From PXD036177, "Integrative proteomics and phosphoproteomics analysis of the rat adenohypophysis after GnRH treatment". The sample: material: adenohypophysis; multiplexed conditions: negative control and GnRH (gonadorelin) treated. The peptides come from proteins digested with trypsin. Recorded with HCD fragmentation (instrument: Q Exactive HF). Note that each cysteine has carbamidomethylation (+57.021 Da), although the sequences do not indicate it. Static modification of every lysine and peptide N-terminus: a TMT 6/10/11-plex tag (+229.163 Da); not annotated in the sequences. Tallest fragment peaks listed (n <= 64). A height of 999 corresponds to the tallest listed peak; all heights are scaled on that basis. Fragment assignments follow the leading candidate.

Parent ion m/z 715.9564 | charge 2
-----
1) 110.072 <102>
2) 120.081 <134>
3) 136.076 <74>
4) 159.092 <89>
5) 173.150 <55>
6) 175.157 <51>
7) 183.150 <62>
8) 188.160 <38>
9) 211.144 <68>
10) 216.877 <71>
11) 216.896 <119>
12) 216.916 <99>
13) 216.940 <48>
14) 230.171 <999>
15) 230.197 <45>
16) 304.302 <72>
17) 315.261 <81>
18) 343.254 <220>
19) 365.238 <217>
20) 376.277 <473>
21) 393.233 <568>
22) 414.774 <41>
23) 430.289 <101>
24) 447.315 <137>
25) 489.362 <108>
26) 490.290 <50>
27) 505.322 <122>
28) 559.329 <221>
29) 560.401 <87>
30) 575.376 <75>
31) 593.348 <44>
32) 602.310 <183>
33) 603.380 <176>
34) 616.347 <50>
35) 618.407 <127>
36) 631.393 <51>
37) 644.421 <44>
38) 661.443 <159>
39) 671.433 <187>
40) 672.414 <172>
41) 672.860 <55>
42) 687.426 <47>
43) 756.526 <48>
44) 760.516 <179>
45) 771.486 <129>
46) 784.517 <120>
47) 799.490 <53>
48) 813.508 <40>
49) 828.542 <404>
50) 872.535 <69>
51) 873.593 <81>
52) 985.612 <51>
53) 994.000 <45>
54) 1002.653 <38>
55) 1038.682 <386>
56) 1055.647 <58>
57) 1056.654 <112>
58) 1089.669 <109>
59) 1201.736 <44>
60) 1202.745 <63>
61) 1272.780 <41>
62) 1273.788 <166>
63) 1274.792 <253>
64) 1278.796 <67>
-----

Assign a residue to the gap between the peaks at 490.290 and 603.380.
The spacing comes out at 113.090. That corresponds to leucine or isoleucine (L/I), residue mass 113.084.

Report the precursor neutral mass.
Evaluating 2 × (m/z − 1.00728) gives 1429.898 Da.

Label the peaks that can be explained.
{"y1 +K": 376.277, "y2 +E": 505.322, "y3 +I": 618.407, "y5 +PL": 828.542, "y5++": 414.774, "y7 +PL": 1038.682, "b1 +Y": 393.233, "b2 +P": 490.290, "b3 +L": 603.380, "b5 +PL": 813.508, "b7 +IE": 1055.647, "a1": 365.238, "a3": 575.376, "immonium Y": 136.076, "intact tag": 230.171}

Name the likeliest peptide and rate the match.
YPLPLIEK (confidence 0.99)